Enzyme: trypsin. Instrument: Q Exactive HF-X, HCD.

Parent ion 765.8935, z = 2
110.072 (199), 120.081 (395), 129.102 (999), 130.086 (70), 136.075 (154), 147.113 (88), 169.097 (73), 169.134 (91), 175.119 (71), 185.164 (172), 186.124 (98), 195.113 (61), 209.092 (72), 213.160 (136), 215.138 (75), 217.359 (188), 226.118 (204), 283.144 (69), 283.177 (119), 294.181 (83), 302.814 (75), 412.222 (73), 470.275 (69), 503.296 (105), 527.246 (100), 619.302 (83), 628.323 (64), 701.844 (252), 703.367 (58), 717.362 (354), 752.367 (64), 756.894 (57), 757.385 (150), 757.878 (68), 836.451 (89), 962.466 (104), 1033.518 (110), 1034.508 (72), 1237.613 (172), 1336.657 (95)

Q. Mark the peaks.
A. y1 = 147.113, y4 = 503.296, y6 = 703.367, y9 = 962.466, y10 = 1033.518, y12 = 1237.613, y12 2+ = 619.302, y13 = 1336.657, y14 2+ = 717.362, b2 = 195.113, b3 = 294.181, b13 2+ = 628.323, y1-H2O = 129.102, y1-NH3 = 130.086, p-H2O 2+ = 756.894, p-NH3 2+ = 757.385, imm. F = 120.081

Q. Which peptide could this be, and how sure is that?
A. PPVGFAGAMAEAREK
Assignment confidence: high, 99%

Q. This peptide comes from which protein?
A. BC005685 protein (BC005685, Q99J11), residues 61 to 75.

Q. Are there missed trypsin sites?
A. Yes; the enzyme missed 1, after R13.

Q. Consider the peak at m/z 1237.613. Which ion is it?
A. The ion at m/z 1237.613 is y12, corresponding to the last 12 residues (GFAGAMAEAREK), charge 1+.

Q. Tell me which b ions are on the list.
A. b2, b3 and b13.